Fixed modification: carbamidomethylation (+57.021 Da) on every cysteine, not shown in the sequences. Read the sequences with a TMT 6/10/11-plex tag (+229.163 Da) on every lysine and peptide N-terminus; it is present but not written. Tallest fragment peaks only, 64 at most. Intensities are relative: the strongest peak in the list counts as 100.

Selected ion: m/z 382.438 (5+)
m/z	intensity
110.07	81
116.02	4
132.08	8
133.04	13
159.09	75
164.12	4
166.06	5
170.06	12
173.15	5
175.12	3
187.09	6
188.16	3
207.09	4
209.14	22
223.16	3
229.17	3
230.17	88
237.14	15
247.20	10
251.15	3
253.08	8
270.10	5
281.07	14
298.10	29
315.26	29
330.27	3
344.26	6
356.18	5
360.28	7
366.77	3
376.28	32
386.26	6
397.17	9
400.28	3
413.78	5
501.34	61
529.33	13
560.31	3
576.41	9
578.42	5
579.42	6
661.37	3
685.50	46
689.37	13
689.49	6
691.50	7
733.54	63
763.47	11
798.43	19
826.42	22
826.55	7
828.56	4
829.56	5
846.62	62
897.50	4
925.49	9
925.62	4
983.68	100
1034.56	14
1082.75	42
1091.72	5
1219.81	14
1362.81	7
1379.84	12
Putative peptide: LWCHVHLKK
Certainty: 99%
Modifications: only the fixed ones; Elemental formula: C81[13C]12H149N20[15N]3O17S; Share of listed intensity explained: 77%; Backbone bonds with an ion: 7 of 8; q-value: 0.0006; Species: Homo sapiens; Measured neutral mass: 1907.154 Da; Stretches of unproven order: L1-W2
Ion assignments:
ion	m/z
y4+	983.68
tag ion	230.17
imm(H)	110.07
imm(W)	159.09
y2+	733.54
y3+	846.62
a2+	501.34
y5+	1082.75
y1+	376.28
a1+	315.26
internal CH	298.10
internal HV-CO	209.14
b4+	826.42
a4+	798.43
internal HV	237.14
y6+	1219.81
imm(C(cam))	133.04
b2+	529.33
b3+	689.37
y7+	1379.84
b5+	925.49
internal CHV	397.17
y7-NH3+	1362.81
internal CH-CO	270.10
a5+	897.50
internal HL-CO	223.16
internal HL	251.15
a3+	661.37

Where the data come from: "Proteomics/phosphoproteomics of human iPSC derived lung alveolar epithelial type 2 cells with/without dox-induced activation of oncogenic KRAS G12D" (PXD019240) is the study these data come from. The sample under study is from Homo sapiens. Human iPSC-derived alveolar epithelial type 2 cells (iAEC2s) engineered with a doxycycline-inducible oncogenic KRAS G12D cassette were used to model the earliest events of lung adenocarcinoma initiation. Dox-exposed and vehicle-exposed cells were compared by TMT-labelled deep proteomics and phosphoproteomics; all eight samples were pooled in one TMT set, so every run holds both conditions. Recorded for this sample: strain: iPSC line with NKX2-1 GFP and SFTPC tdTomato reporters; material: iPSC-derived alveolar epithelial type 2 cells; genotype: doxycycline-inducible KRAS G12D in AAVS1; extract: whole proteome; tmt mix: doxycycline vs vehicle. The proteins underwent trypsin digestion. The instrument used was Q Exactive HF-X. Charge deconvolution was applied to those fragments whose charge was readable.